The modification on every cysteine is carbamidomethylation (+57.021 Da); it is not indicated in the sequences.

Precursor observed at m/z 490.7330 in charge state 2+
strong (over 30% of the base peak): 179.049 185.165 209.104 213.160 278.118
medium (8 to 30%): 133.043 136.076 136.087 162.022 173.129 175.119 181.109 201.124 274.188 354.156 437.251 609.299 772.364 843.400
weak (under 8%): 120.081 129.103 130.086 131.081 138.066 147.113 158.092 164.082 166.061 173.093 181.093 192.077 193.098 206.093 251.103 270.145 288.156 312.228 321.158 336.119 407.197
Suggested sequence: HAYGDVYR
Reliability: secure
PTMs: none
Monoisotopic mass: 979.4512 Da
Error: +0.3 ppm
Intensity explained: 31%
Cleavages seen: 5 of 7
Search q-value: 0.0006
Marked peaks: 209.104 (b2), 181.109 (a2), 843.400 (y7), 772.364 (y6), 437.251 (y3), 175.119 (y1), 136.076 (Y immonium), 354.156 (b3-18), 609.299 (y5), 321.158 (y2-17), 158.092 (y1-17), 336.119 (YGD internal), 206.093 (b4-18^2)

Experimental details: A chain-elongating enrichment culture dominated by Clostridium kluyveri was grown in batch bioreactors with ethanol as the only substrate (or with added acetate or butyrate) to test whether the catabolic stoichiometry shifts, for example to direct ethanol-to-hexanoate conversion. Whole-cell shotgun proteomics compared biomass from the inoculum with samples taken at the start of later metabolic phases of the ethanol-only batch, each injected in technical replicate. Recorded for this sample: organism: Clostridium kluyveri-dominated enrichment culture; material: cell pellet; medium: mineral medium. Peptides were produced with trypsin as the protease. MS2 spectra: HCD, acquired on Q Exactive.